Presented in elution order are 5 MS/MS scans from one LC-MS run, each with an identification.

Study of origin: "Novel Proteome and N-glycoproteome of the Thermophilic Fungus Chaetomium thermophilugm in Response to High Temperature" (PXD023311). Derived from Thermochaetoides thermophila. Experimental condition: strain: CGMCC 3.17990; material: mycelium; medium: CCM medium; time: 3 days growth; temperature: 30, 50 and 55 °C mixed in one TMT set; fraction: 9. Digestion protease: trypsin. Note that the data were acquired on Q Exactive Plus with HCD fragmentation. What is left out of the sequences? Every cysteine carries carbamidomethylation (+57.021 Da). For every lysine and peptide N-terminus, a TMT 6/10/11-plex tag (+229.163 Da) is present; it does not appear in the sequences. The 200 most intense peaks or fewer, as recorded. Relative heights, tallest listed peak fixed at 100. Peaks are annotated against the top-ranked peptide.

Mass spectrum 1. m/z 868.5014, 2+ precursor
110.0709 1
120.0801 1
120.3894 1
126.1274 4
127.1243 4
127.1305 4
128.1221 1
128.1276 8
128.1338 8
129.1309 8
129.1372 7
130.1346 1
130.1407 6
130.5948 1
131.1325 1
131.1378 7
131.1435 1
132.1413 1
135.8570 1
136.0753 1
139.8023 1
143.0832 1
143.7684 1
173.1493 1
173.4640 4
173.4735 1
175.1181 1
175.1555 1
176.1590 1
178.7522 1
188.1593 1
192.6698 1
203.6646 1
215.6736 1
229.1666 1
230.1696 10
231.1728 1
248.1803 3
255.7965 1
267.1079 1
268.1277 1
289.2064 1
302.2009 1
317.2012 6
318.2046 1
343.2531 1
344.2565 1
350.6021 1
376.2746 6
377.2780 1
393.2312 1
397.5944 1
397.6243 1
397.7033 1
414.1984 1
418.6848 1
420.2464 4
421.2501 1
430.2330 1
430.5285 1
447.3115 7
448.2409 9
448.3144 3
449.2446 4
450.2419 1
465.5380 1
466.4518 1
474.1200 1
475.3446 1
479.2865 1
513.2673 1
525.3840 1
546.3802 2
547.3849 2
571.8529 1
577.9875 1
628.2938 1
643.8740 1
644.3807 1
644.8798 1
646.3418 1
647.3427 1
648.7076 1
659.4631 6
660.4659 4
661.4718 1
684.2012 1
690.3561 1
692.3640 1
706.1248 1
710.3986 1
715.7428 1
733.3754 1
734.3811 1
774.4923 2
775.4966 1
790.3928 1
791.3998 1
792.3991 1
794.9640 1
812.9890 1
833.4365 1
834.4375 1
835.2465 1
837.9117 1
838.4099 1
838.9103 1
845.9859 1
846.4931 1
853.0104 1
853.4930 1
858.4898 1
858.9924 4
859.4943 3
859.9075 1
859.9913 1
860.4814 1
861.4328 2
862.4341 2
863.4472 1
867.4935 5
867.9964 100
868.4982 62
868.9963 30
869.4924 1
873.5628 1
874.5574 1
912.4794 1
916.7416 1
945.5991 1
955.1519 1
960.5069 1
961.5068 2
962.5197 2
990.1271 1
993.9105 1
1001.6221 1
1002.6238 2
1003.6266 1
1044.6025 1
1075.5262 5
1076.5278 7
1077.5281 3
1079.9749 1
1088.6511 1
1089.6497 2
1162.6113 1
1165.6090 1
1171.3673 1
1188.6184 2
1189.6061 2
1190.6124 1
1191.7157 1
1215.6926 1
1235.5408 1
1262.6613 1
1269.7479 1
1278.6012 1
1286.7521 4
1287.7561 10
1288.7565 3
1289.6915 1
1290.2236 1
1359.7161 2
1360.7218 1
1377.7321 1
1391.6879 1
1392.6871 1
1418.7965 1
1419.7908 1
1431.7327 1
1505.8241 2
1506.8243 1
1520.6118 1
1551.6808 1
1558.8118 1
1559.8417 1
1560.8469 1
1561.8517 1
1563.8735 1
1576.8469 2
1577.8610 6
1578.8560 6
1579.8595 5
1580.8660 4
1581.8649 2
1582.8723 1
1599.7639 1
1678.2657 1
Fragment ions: y(1) 376.2746 | y(2) 447.3115 | y(3) 546.3802 | y(4) 659.4631 | y(5) 774.4923 | y(6) 873.5628 | y(8) 1001.6221 | y(9) 1088.6511 | y(11) 1286.7521 | y(11)^2 643.8740 | b(1) 317.2012 | b(2) 448.2409 | b(4) 646.3418 | b(5) 733.3754 | b(6) 790.3928 | b(7) 861.4328 | b(8) 960.5069 | b(9) 1075.5262 | b(10) 1188.6184 | b(2)-18 430.2330 | a(1) 289.2064 | a(2) 420.2464 | a(7) 833.4365 | prec-18^2 858.4898 | prec-17^2 858.9924 | prec^2 867.4935 | int PTSGA 414.1984 | int PTSGAV 513.2673 | tag ion 230.1696 | tag reporter 126.1274 | tag reporter 127.1243 | tag reporter 127.1305 | tag reporter 128.1221 | tag reporter 128.1276 | tag reporter 128.1338 | tag reporter 129.1309 | tag reporter 129.1372 | tag reporter 130.1346 | tag reporter 130.1407 | tag reporter 131.1325 | tag reporter 131.1378 | tag reporter 131.1435 | tag reporter M+1 132.1413 | tag ion M+1 231.1728 | b(1) M+1 318.2046 | y(1) M+1 377.2780 | a(2) M+1 421.2501 | y(2) M+1 448.3144 | b(2) M+1 449.2446 | y(3) M+1 547.3849 | y(11)^2 M+1 644.3807 | y(11)^2 M+2 644.8798 | b(4) M+1 647.3427 | y(4) M+1 660.4659 | y(4) M+2 661.4718 | b(5) M+1 734.3811 | y(5) M+1 775.4966 | b(6) M+1 791.3998 | b(6) M+2 792.3991 | a(7) M+1 834.4375 | prec-17^2 M+1 859.4943 | prec-17^2 M+2 859.9913 | b(7) M+1 862.4341 | prec^2 M+1 867.9964 | prec^2 M+2 868.4982 | prec^2 M+3 868.9963 | b(8) M+1 961.5068 | y(8) M+1 1002.6238 | y(8) M+2 1003.6266 | b(9) M+1 1076.5278 | b(9) M+2 1077.5281 | y(9) M+1 1089.6497 | y(11) M+1 1287.7561 | y(11) M+2 1288.7565
Ranked matches:
1) SMPTSGAVDLVAK isolated at M+2 99%

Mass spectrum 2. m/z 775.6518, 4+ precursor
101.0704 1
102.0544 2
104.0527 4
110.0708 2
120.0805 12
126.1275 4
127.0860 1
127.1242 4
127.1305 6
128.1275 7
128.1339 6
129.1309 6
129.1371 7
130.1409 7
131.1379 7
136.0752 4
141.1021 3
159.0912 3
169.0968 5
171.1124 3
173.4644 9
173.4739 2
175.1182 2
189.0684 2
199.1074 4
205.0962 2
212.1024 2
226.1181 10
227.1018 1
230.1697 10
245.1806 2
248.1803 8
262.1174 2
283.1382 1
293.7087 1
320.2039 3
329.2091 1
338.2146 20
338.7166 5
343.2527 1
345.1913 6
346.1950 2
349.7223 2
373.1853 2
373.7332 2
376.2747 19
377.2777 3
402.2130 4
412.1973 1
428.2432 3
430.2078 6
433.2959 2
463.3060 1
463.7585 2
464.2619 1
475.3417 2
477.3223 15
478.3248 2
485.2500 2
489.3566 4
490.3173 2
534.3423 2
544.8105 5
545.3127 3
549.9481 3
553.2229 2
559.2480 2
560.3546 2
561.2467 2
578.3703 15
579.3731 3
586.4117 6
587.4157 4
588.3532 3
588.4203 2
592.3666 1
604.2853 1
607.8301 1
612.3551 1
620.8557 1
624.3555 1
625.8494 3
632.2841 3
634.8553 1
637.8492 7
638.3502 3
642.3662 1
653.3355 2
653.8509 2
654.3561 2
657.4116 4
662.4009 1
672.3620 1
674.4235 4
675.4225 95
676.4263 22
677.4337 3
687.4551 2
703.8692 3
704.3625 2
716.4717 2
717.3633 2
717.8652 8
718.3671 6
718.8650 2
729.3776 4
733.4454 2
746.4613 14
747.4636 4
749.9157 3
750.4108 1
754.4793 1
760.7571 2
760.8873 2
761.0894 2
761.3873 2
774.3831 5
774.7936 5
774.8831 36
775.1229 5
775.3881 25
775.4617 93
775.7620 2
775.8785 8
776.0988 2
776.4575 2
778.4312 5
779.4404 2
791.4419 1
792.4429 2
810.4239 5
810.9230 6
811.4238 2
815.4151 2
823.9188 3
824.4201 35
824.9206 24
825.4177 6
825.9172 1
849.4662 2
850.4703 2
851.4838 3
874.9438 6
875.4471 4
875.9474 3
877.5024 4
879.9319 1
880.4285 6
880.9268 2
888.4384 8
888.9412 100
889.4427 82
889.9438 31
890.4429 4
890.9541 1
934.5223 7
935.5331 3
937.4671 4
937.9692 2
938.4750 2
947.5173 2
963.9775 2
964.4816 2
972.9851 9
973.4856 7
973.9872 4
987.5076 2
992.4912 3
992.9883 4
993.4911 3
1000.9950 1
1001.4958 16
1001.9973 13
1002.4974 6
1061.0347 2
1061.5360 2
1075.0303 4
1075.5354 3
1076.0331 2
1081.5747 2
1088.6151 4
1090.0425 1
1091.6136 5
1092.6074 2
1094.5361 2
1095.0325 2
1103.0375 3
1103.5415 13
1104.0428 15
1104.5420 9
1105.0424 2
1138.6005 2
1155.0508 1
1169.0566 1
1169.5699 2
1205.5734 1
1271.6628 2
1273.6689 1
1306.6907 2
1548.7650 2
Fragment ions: y(1) 376.2747 | y(2) 477.3223 | y(3) 578.3703 | y(4) 675.4225 | y(4)^2 338.2146 | y(5) 746.4613 | y(5)^2 373.7332 | b(2) 716.4717 | b(5) 1088.6151 | b(5)^2 544.8105 | b(6)^2 637.8492 | b(7)^2 717.8652 | b(8) 1548.7650 | b(9)^2 824.4201 | b(10)^2 888.9412 | b(11)^2 937.4671 | b(12)^2 972.9851 | b(13)^2 1001.4958 | b(14)^2 1075.0303 | b(15)^2 1103.5415 | y(3)-18 560.3546 | y(4)-18 657.4116 | y(4)-18^2 329.2091 | y(11)-17^2 653.3355 | y(12)-18^2 717.3633 | y(14)-18^2 823.9188 | b(9)-18^2 815.4151 | b(10)-18^2 879.9319 | b(10)-17^2 880.4285 | b(12)-18^2 963.9775 | b(13)-18^2 992.4912 | b(13)-17^2 992.9883 | b(15)-18^2 1094.5361 | int PA-28 141.1021 | int PA 169.0968 | int PT-28 171.1124 | int PT 199.1074 | int GF 205.0962 | int PAG 226.1181 | int EP 227.1018 | int GFG 262.1174 | int PAGF 373.1853 | int PAGFG 430.2078 | immonium E 102.0544 | immonium M 104.0527 | immonium F 120.0805 | immonium W 159.0912 | tag ion 230.1697 | tag reporter 126.1275 | tag reporter 127.1242 | tag reporter 127.1305 | tag reporter 128.1275 | tag reporter 128.1339 | tag reporter 129.1309 | tag reporter 129.1371 | tag reporter 130.1409 | tag reporter 131.1379 | y(4)^2 M+1 338.7166 | y(1) M+1 377.2777 | y(2) M+1 478.3248 | b(5)^2 M+1 545.3127 | y(3) M+1 579.3731 | b(6)^2 M+1 638.3502 | y(4) M+1 676.4263 | y(4) M+2 677.4337 | b(7)^2 M+1 718.3671 | b(7)^2 M+2 718.8650 | y(5) M+1 747.4636 | b(9)^2 M+1 824.9206 | b(9)^2 M+2 825.4177 | b(9)^2 M+3 825.9172 | b(10)-17^2 M+1 880.9268 | b(10)^2 M+1 889.4427 | b(10)^2 M+2 889.9438 | b(10)^2 M+3 890.4429 | b(11)^2 M+1 937.9692 | b(11)^2 M+2 938.4750 | b(12)-18^2 M+1 964.4816 | b(12)^2 M+1 973.4856 | b(12)^2 M+2 973.9872 | b(13)-17^2 M+1 993.4911 | b(13)^2 M+1 1001.9973 | b(13)^2 M+2 1002.4974 | b(14)^2 M+1 1075.5354 | b(14)^2 M+2 1076.0331 | b(15)-18^2 M+1 1095.0325 | b(15)^2 M+1 1104.0428 | b(15)^2 M+2 1104.5420 | b(15)^2 M+3 1105.0424
Ranked matches:
1) KEWGEWCNVEPAGFGM[Oxidation]APTTK isolated at M+1 90%

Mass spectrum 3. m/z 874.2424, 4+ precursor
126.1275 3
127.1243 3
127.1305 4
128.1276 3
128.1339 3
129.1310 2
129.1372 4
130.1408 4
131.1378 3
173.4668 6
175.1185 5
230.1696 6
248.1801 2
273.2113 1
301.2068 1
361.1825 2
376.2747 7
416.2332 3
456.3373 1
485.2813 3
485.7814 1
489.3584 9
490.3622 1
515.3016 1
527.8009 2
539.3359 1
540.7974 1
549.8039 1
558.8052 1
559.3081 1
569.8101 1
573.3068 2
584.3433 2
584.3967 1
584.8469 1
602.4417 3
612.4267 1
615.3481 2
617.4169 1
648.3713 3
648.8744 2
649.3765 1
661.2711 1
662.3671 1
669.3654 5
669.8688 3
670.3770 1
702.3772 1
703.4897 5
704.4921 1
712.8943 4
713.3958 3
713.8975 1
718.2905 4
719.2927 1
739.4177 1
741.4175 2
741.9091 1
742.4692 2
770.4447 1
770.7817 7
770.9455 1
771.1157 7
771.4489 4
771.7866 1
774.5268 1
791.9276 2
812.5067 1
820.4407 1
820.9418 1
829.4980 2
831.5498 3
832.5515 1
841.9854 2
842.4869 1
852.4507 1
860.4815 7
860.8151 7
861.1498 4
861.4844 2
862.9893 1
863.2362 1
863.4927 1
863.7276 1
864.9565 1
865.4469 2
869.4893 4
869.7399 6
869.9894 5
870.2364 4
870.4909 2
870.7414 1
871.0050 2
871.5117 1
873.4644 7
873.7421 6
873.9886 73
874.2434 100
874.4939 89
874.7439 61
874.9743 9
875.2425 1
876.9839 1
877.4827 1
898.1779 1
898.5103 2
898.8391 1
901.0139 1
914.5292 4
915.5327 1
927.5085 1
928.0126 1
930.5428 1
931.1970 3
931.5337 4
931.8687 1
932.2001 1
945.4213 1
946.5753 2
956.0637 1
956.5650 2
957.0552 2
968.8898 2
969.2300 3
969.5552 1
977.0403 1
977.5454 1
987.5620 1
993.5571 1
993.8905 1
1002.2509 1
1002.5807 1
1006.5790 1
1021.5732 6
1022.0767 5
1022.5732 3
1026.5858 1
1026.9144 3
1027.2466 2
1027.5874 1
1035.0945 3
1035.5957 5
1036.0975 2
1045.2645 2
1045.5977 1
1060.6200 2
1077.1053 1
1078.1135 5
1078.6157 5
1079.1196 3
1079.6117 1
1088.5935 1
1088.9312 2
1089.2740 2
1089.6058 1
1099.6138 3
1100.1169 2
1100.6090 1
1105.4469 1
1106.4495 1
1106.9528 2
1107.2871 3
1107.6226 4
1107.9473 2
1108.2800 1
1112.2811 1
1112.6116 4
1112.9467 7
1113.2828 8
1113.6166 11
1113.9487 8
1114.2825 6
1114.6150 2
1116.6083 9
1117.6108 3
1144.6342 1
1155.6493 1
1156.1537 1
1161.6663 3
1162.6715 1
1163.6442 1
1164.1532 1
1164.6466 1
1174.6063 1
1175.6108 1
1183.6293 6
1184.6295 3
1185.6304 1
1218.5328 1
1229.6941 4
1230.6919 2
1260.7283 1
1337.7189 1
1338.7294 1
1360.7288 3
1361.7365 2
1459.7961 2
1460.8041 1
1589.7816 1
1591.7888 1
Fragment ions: y(1) 376.2747 | y(2) 489.3584 | y(3) 617.4169 | y(10) 1337.7189 | y(10)^2 669.3654 | b(4) 612.4267 | b(6) 812.5067 | b(14)^2 957.0552 | b(15)^2 1021.5732 | b(16)^2 1078.1135 | prec-17^4 869.4893 | prec^4 873.7421 | prec^3 1164.6466 | tag ion 230.1696 | tag reporter 126.1275 | tag reporter 127.1243 | tag reporter 127.1305 | tag reporter 128.1276 | tag reporter 128.1339 | tag reporter 129.1310 | tag reporter 129.1372 | tag reporter 130.1408 | tag reporter 131.1378 | y(2) M+1 490.3622 | y(10)^2 M+1 669.8688 | prec-17^4 M+1 869.7399 | prec-17^4 M+2 869.9894 | prec-17^4 M+3 870.2364 | prec^4 M+1 873.9886 | prec^4 M+2 874.2434 | prec^4 M+3 874.4939 | b(15)^2 M+1 1022.0767 | b(15)^2 M+2 1022.5732 | b(16)^2 M+1 1078.6157 | b(16)^2 M+2 1079.1196 | b(16)^2 M+3 1079.6117 | y(10) M+1 1338.7294
Ranked matches:
1) IAVVAEEGDDITKLEIPPDEGPQQLK isolated at M+2 90%

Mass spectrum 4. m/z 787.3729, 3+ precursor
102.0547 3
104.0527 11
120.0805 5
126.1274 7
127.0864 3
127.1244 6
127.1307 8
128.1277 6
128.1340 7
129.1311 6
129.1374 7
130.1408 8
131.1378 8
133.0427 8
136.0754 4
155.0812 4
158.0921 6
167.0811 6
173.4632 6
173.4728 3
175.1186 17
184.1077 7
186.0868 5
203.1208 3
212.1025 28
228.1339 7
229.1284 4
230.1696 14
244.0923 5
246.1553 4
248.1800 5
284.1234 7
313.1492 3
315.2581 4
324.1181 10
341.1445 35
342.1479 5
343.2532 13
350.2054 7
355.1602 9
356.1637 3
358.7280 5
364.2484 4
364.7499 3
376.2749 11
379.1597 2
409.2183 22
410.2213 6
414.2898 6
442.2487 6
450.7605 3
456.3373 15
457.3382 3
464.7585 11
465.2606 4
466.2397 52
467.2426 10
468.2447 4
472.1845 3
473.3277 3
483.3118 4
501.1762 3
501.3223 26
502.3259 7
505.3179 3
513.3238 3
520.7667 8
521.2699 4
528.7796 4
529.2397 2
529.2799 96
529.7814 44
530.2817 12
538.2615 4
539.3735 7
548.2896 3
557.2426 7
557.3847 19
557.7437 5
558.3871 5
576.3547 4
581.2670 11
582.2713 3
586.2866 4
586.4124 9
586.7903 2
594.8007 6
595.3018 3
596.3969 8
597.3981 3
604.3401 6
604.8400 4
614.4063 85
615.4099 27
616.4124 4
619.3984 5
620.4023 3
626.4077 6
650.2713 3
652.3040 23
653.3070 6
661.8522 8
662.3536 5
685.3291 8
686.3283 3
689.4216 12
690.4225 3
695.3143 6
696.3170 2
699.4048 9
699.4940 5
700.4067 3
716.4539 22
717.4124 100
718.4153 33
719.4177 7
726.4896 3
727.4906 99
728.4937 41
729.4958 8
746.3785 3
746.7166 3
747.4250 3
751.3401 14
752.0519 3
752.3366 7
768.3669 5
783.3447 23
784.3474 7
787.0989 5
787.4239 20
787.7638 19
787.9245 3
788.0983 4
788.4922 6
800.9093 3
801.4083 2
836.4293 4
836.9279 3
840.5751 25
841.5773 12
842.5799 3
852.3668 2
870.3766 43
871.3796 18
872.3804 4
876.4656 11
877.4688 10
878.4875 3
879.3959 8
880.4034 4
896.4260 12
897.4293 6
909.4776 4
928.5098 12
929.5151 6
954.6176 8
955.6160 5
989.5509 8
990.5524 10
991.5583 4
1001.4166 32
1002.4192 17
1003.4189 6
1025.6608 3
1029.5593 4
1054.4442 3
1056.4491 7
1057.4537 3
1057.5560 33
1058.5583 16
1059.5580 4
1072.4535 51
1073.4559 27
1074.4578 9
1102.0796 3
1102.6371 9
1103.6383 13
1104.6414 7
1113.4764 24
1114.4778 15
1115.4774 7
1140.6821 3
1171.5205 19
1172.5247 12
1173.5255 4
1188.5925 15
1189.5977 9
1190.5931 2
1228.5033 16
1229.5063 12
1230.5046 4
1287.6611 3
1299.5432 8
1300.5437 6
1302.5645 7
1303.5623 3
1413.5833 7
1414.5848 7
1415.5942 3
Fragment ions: y(1) 175.1186 | y(2) 246.1553 | y(3) 409.2183 | y(4) 466.2397 | y(5) 581.2670 | y(6) 652.3040 | y(7) 783.3447 | y(8) 870.3766 | y(9) 1001.4166 | y(10) 1072.4535 | y(11) 1171.5205 | y(12) 1302.5645 | b(1) 343.2532 | b(2) 456.3373 | b(3) 557.3847 | b(4) 717.4124 | b(6) 928.5098 | b(7) 1057.5560 | b(8) 1188.5925 | b(9) 1287.6611 | y(1)-17 158.0921 | y(2)-17 229.1284 | y(8)-18 852.3668 | y(10)-18 1054.4442 | y(13)-18 1413.5833 | y(13)-17 1414.5848 | b(3)-18 539.3735 | b(4)-18 699.4048 | a(1) 315.2581 | a(4) 689.4216 | a(7) 1029.5593 | int ADG 244.0923 | int PNE 341.1445 | int PNEM 472.1845 | int CPNE 501.1762 | immonium E 102.0547 | immonium M 104.0527 | immonium C(cam) 133.0427 | immonium Y 136.0754 | tag ion 230.1696 | tag reporter 126.1274 | tag reporter 127.1244 | tag reporter 127.1307 | tag reporter 128.1277 | tag reporter 128.1340 | tag reporter 129.1311 | tag reporter 129.1374 | tag reporter 130.1408 | tag reporter 131.1378 | int PNE M+1 342.1479 | y(3) M+1 410.2213 | b(2) M+1 457.3382 | y(4) M+1 467.2426 | y(4) M+2 468.2447 | b(3) M+1 558.3871 | y(5) M+1 582.2713 | y(6) M+1 653.3070 | a(4) M+1 690.4225 | b(4)-18 M+1 700.4067 | b(4) M+1 718.4153 | b(4) M+2 719.4177 | y(7) M+1 784.3474 | y(8) M+1 871.3796 | y(8) M+2 872.3804 | b(6) M+1 929.5151 | y(9) M+1 1002.4192 | y(9) M+2 1003.4189 | b(7) M+1 1058.5583 | b(7) M+2 1059.5580 | y(10) M+1 1073.4559 | y(10) M+2 1074.4578 | y(11) M+1 1172.5247 | y(11) M+2 1173.5255 | b(8) M+1 1189.5977 | b(8) M+2 1190.5931 | y(12) M+1 1303.5623 | y(13)-17 M+1 1415.5942
Ranked matches:
1) IITCPNEMVAMSMADGYAR isolated at M+1 99%

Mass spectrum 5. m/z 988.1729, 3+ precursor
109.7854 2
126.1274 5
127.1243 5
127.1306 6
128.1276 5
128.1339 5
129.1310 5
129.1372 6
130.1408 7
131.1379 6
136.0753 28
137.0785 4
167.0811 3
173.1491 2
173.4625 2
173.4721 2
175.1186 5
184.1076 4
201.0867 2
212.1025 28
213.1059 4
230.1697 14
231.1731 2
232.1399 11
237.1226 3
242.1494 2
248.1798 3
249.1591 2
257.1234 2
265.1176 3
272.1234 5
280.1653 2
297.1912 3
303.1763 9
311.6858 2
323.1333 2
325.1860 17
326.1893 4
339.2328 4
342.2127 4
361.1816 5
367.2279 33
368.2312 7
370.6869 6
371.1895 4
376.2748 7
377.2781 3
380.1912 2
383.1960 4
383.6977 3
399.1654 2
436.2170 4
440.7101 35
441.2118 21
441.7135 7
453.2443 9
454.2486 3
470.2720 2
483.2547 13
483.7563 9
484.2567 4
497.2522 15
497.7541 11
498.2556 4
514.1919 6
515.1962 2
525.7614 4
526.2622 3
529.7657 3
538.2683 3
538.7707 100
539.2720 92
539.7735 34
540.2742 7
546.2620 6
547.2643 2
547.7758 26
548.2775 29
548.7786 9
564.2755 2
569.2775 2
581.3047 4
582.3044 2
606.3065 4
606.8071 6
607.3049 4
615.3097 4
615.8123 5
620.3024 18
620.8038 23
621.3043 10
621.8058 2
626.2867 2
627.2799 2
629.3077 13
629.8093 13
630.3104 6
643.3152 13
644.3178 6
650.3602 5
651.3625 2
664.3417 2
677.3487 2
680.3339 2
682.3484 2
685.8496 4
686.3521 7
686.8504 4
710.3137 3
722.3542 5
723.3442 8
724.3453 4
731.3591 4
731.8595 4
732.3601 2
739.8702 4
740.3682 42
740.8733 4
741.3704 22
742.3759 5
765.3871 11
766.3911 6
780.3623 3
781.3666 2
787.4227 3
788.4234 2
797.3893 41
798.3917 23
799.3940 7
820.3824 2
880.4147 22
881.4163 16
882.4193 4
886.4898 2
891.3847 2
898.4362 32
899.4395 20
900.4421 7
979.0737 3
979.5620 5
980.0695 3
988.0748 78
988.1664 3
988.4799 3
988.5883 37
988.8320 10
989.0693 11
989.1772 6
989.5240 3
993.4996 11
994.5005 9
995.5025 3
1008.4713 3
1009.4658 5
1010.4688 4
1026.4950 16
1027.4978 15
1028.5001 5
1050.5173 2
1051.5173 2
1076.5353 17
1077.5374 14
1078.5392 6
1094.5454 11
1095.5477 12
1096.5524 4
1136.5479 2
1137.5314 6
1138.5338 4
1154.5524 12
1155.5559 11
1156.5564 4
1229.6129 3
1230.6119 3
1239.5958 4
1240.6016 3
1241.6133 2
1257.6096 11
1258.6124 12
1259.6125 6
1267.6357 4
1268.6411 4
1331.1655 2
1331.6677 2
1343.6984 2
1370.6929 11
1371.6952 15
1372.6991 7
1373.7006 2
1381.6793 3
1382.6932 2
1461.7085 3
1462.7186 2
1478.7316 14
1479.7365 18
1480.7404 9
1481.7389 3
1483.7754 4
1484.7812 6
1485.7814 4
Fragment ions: y(1) 175.1186 | y(2) 232.1399 | y(3) 361.1816 | y(5) 546.2620 | y(6) 643.3152 | y(7) 740.3682 | y(7)^2 370.6869 | y(8) 797.3893 | y(9) 898.4362 | y(10) 1026.4950 | y(11) 1154.5524 | y(12) 1267.6357 | y(13) 1381.6793 | y(14) 1478.7316 | y(14)^2 739.8702 | b(1) 367.2279 | b(3) 650.3602 | b(4) 765.3871 | b(4)^2 383.1960 | b(5) 880.4147 | b(5)^2 440.7101 | b(6) 993.4996 | b(6)^2 497.2522 | b(7) 1094.5454 | b(7)^2 547.7758 | b(8) 1257.6096 | b(8)^2 629.3077 | b(9) 1370.6929 | b(9)^2 685.8496 | b(10) 1483.7754 | y(6)-17 626.2867 | y(7)-18 722.3542 | y(7)-17 723.3442 | y(8)-17 780.3623 | y(10)-17 1009.4658 | y(11)-18 1136.5479 | y(11)-17 1137.5314 | y(14)-17 1461.7085 | y(14)-17^2 731.3591 | b(7)-18 1076.5353 | b(7)-18^2 538.7707 | b(8)-18 1239.5958 | b(8)-18^2 620.3024 | a(1) 339.2328 | a(8) 1229.6129 | int PN-28 184.1076 | int PN 212.1025 | int TY-28 237.1226 | int LQ 242.1494 | int QQ 257.1234 | int TY 265.1176 | int LPN 325.1860 | int PPGQ 380.1912 | int PWD 399.1654 | int PNLQ 453.2443 | int PWDD 514.1919 | int PNLQQ 581.3047 | int PWDDI 627.2799 | int PNLQQT 682.3484 | immonium Y 136.0753 | tag ion 230.1697 | tag reporter 126.1274 | tag reporter 127.1243 | tag reporter 127.1306 | tag reporter 128.1276 | tag reporter 128.1339 | tag reporter 129.1310 | tag reporter 129.1372 | tag reporter 130.1408 | tag reporter 131.1379 | immonium Y M+1 137.0785 | int PN M+1 213.1059 | tag ion M+1 231.1731 | int LPN M+1 326.1893 | b(1) M+1 368.2312 | y(7)^2 M+1 371.1895 | b(4)^2 M+1 383.6977 | b(5)^2 M+1 441.2118 | b(5)^2 M+2 441.7135 | int PNLQ M+1 454.2486 | b(6)^2 M+1 497.7541 | b(6)^2 M+2 498.2556 | int PWDD M+1 515.1962 | b(7)-18^2 M+1 539.2720 | b(7)-18^2 M+2 539.7735 | b(7)-18^2 M+3 540.2742 | y(5) M+1 547.2643 | b(7)^2 M+1 548.2775 | b(7)^2 M+2 548.7786 | int PNLQQ M+1 582.3044 | b(8)-18^2 M+1 620.8038 | b(8)-18^2 M+2 621.3043 | b(8)-18^2 M+3 621.8058 | b(8)^2 M+1 629.8093 | b(8)^2 M+2 630.3104 | y(6) M+1 644.3178 | b(3) M+1 651.3625 | b(9)^2 M+1 686.3521 | b(9)^2 M+2 686.8504 | y(7)-17 M+1 724.3453 | y(14)-17^2 M+1 731.8595 | y(14)-17^2 M+2 732.3601 | y(7) M+1 741.3704 | y(7) M+2 742.3759 | b(4) M+1 766.3911 | y(8)-17 M+1 781.3666 | y(8) M+1 798.3917 | y(8) M+2 799.3940 | b(5) M+1 881.4163 | b(5) M+2 882.4193 | y(9) M+1 899.4395 | y(9) M+2 900.4421 | b(6) M+1 994.5005 | b(6) M+2 995.5025 | y(10)-17 M+1 1010.4688 | y(10) M+1 1027.4978 | y(10) M+2 1028.5001 | b(7)-18 M+1 1077.5374 | b(7)-18 M+2 1078.5392 | b(7) M+1 1095.5477 | b(7) M+2 1096.5524 | y(11)-17 M+1 1138.5338 | y(11) M+1 1155.5559 | y(11) M+2 1156.5564 | a(8) M+1 1230.6119 | b(8)-18 M+1 1240.6016 | b(8)-18 M+2 1241.6133 | b(8) M+1 1258.6124 | b(8) M+2 1259.6125 | y(12) M+1 1268.6411 | b(9) M+1 1371.6952 | b(9) M+2 1372.6991 | b(9) M+3 1373.7006 | y(13) M+1 1382.6932 | y(14)-17 M+1 1462.7186 | y(14) M+1 1479.7365 | y(14) M+2 1480.7404 | y(14) M+3 1481.7389 | b(10) M+1 1484.7812 | b(10) M+2 1485.7814
Ranked matches:
1) HPWDDITYLLPNLQQTGPPGQEGR isolated at M+1 99%